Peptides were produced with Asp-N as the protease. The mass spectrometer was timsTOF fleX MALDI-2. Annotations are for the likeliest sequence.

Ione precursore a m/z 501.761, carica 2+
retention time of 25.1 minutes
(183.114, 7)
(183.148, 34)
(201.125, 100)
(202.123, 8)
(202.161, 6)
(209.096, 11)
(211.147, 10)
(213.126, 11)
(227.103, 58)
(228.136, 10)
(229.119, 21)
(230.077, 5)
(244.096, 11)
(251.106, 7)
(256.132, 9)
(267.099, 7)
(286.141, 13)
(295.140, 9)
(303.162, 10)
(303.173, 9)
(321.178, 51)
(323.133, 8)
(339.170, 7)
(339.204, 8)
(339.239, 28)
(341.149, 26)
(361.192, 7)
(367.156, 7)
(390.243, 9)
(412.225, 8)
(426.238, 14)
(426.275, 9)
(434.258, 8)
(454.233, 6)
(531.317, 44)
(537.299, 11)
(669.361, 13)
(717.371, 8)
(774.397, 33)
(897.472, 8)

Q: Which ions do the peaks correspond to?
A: y3+ +KSS at 321.178, y4+ +I at 434.258, y5+ +P at 531.317, y7+ +GE at 717.371, y8+ +G at 774.397, b2+ +DL at 229.119, b3+ +G at 286.141, b9+ at 897.472, y3-H2O+ at 303.162, a2+ at 201.125, int. PI-CO at 183.148, int. PI at 211.147, int. EP at 227.103, int. LGG at 228.136, int. GGE at 244.096, int. PIK at 339.239, int. GGEP at 341.149, int. PIKS at 426.275

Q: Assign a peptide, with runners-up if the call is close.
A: DLGGEPIKSS
Conf.: 99%

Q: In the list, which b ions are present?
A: b2, b3 and b9.

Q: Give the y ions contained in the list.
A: y3, y4, y5, y7 and y8.